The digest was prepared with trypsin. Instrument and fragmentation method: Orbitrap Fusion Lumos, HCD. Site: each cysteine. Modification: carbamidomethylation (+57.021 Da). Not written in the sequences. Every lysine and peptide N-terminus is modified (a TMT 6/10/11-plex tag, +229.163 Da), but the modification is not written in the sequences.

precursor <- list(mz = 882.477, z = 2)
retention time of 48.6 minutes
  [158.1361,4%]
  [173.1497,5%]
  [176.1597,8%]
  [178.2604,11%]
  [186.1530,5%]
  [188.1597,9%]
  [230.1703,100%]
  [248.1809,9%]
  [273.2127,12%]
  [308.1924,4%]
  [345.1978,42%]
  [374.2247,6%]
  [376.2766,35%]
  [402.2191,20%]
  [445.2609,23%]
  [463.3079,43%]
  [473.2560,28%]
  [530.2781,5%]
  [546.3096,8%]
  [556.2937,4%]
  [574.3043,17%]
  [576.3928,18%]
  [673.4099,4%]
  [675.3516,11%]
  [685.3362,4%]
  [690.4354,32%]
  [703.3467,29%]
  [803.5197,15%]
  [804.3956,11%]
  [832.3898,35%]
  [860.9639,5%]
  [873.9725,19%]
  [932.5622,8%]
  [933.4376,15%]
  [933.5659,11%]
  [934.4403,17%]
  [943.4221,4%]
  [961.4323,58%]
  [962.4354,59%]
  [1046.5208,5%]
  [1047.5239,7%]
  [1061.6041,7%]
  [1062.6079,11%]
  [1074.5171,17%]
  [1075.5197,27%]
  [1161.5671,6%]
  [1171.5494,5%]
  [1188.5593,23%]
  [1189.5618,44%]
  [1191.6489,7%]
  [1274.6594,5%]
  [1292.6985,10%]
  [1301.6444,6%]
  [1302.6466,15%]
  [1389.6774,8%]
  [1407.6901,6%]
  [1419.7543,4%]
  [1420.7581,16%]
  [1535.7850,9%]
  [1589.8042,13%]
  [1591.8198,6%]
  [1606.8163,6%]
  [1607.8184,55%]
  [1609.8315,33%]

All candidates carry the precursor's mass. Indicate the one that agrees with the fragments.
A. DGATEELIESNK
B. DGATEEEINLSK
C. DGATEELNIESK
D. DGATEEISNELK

B
Matched b and y ions: 10 for A, 18 for B, 12 for C and 10 for D.

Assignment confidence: 99%
What each peak is: 376.2766 (y1), 463.3079 (y2), 576.3928 (y3), 690.4354 (y4), 803.5197 (y5), 932.5622 (y6), 1061.6041 (y7), 1419.7543 (y11), 345.1978 (b1), 402.2191 (b2), 473.2560 (b3), 574.3043 (b4), 703.3467 (b5), 832.3898 (b6), 961.4323 (b7), 1074.5171 (b8), 1188.5593 (b9), 1301.6444 (b10), 673.4099 (y4-NH3), 1274.6594 (y9-NH3), 556.2937 (b4-H2O), 685.3362 (b5-H2O), 943.4221 (b7-H2O), 374.2247 (a2), 445.2609 (a3), 546.3096 (a4), 675.3516 (a5), 804.3956 (a6), 933.4376 (a7), 1046.5208 (a8), 230.1703 (tag ion), 934.4403 (a7 M+1), 962.4354 (b7 M+1), 1047.5239 (a8 M+1)